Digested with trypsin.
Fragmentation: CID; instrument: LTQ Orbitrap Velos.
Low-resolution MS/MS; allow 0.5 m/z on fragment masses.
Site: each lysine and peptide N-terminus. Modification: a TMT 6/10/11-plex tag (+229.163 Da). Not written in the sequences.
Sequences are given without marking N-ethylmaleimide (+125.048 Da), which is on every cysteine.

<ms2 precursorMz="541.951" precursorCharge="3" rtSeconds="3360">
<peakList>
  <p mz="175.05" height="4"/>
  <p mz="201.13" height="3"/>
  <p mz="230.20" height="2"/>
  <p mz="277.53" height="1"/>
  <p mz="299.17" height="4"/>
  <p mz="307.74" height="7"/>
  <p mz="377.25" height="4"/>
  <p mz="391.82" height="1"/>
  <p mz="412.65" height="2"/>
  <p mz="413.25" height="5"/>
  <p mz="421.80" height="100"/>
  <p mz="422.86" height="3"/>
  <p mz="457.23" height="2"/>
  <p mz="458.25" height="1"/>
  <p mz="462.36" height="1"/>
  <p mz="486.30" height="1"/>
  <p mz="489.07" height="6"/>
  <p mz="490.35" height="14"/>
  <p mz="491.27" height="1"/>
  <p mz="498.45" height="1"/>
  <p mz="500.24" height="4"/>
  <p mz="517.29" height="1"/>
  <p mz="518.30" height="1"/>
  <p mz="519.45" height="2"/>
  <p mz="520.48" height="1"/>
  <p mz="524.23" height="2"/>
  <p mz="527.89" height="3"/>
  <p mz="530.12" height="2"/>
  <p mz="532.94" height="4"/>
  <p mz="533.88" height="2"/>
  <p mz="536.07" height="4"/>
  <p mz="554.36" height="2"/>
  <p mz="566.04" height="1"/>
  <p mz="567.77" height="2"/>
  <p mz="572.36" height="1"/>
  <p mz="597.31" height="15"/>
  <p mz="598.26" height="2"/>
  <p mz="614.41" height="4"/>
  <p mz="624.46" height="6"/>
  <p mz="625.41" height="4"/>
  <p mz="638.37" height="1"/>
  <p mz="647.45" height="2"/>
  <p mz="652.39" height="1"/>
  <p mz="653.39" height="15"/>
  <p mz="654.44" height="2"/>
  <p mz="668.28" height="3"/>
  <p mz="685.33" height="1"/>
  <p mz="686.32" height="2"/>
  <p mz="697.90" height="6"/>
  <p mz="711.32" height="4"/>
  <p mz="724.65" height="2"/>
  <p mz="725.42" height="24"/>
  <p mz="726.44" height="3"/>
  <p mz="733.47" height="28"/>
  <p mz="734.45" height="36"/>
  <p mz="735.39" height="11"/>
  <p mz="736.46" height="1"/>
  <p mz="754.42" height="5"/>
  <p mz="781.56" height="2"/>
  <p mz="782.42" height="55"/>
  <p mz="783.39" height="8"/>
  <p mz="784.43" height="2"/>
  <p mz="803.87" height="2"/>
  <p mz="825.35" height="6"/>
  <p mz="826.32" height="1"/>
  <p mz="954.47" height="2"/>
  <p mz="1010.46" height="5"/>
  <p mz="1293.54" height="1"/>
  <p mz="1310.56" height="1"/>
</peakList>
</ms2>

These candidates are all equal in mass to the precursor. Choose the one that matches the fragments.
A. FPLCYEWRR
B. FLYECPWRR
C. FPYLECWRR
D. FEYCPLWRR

Candidate B: FLYECPWRR. Matching b and y ions: 7 for A, 15 for B, 6 for C and 6 for D.

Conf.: very high
Annotated peaks:
175.05 y1+
307.74 y4++
377.25 b1+
421.80 y5++
490.35 b2+
491.27 b2+ iso1
500.24 y3-NH3+
536.07 parent-H2O+++
597.31 y4-NH3+
598.26 y4-NH3+ iso1
614.41 y4+
624.46 y8++
653.39 b3+
654.44 b3+ iso1
725.42 b8++
782.42 b4+
783.39 b4+ iso1
825.35 y5-NH3+
826.32 y5-NH3+ iso1
1010.46 b5+